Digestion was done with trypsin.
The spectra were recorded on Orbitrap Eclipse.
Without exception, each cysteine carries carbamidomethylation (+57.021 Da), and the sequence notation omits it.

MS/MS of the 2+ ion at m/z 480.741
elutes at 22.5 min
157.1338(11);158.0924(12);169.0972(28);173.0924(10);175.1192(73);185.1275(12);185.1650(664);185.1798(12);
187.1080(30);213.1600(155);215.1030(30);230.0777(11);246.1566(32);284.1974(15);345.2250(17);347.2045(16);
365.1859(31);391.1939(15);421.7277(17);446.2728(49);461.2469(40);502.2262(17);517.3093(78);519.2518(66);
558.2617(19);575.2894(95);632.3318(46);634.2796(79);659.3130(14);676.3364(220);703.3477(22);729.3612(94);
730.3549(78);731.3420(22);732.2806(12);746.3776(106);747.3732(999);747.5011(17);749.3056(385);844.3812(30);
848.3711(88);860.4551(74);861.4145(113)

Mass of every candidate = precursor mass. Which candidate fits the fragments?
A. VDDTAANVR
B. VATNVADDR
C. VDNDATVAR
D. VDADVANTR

C
Matched b and y ion counts: 4 for A, 3 for B, 9 for C and 5 for D.

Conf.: almost certain, 99%
Peak assignments:
158.09	y1-17
175.12	y1
187.11	a2
215.10	b2
246.16	y2
345.23	y3
446.27	y4
517.31	y5
632.33	y6
746.38	y7
844.38	y8-17
861.41	y8
Likely interfering peptide: VIATNNTAR, charge 2, m/z 480.27; its peaks: b2 213.16, b3 284.20, y3 347.20, y4 461.25, y5 575.29, y6 676.34, y7 747.37, y8 860.46